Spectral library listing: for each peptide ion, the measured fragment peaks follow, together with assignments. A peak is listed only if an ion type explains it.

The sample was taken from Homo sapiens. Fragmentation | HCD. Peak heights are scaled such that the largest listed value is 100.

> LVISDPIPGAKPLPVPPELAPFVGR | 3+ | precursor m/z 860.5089
155.083   8.8 [int. PG]
183.151   14.5 [int. PI-CO]
185.166   54.3 [a2]
195.114   3.9 [int. PP]
199.110   6.5 [int. PE-CO]
200.141   4.4 [int. AK]
201.125   5.2 [int. IS]
211.146   12.1 [int. PI]
213.161   59.0 [b2]
226.120   19.8 [int. PGA]
227.104   9.6 [int. PE]
298.143   12.9 [int. ISD-H2O]
300.121   3.4 [int. SDP]
316.153   13.0 [int. ISD]
324.158   5.3 [int. PPE]
326.246   8.2 [b3]
340.189   6.5 [int. PEL]
354.216   35.8 [int. PGAK]
407.267   4.0 [int. PLPV]
411.226   4.8 [int. PELA]
413.206   3.4 [int. ISDP]
415.220   3.5 [int. VISD]
436.259   3.5 [int. PIPGA]
437.244   3.2 [int. PPEL]
493.281   16.2 [y9++]
508.279   6.6 [int. PPELA]
510.296   7.7 [b5-H2O]
528.306   5.3 [b5]
541.808   100.0 [y10++]
564.354   23.4 [int. PIPGAK]
575.335   36.1 [y5]
625.364   4.2 [b6]
646.373   15.6 [y6]
738.446   5.2 [b7]
759.456   23.8 [y7]
808.991   3.3 [y15++]
809.488   5.3 [y15++ 13C]
888.499   11.5 [y8]
921.543   38.1 [y18++]
985.553   30.3 [y9]
1026.614   19.9 [y20++]
1027.114   29.6 [y20++ 13C]
1082.607   48.7 [y10]
1278.736   22.3 [y12]
1488.870   32.5 [y14]
Est. probability: 0.99

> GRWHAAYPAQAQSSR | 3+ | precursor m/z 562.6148
101.072   6.0 [imm Q]
110.072   13.3 [imm H]
136.076   28.8 [imm Y]
141.102   10.2 [int. PA-CO]
169.097   12.7 [int. PA]
175.119   5.5 [y1]
200.103   2.1 [int. AQ]
261.124   1.8 [int. YP]
262.151   2.2 [y2]
269.138   12.3 [b4++]
297.156   12.1 [int. PAQ]
304.656   35.1 [b5++]
329.667   5.3 [y6-H2O++]
332.161   1.9 [y3-NH3]
338.672   1.8 [y6++]
340.175   69.0 [b6++]
349.183   8.8 [y3]
368.193   1.9 [int. PAQA]
414.204   10.5 [y8-NH3++]
421.706   45.0 [b7++]
422.717   58.3 [y8++]
460.217   3.2 [y4-NH3]
470.233   11.4 [b8++]
477.242   14.8 [y4]
504.249   10.1 [y9++]
505.752   9.5 [b9++]
537.269   12.3 [b4]
548.279   42.7 [y5]
569.782   7.1 [b10++]
605.300   3.1 [b11++]
608.306   7.6 [b5]
651.349   5.0 [a6]
658.328   2.5 [y6-H2O]
659.311   6.9 [y6-NH3]
662.315   1.8 [b6-NH3]
676.338   46.7 [y6]
679.343   38.8 [b6]
730.349   2.8 [y7-NH3]
747.375   38.0 [y7]
814.412   22.3 [a7]
825.381   1.5 [b7-NH3]
827.401   5.9 [y8-NH3]
842.407   66.9 [b7]
844.428   100.0 [y8]
982.502   2.2 [a9]
1007.492   10.4 [y9]
1010.496   8.5 [b9]
1078.529   5.0 [y10]
Est. probability: 0.99